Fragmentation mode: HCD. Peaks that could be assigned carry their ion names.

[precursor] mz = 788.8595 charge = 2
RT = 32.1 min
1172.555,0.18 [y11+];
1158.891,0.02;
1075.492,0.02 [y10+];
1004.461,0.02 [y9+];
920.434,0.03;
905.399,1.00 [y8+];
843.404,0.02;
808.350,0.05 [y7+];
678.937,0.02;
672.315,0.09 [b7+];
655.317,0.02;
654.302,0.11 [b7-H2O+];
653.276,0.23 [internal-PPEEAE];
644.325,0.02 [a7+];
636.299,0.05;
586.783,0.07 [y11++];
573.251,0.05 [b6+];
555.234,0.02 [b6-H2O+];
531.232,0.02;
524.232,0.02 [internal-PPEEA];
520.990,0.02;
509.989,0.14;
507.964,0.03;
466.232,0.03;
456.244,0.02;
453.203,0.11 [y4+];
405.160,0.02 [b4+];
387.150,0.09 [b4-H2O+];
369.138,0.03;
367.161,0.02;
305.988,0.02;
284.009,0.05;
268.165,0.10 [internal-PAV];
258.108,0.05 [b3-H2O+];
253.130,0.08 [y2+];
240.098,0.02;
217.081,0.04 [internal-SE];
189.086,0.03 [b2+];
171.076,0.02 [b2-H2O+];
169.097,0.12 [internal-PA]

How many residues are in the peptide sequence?
Residue count: 15.

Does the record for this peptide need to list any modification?
Nope.

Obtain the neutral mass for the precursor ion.
First m/z − 1.00728, then × 2: 1575.704 Da.

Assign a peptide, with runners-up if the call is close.
STSEPAVPPEEAEPH - secure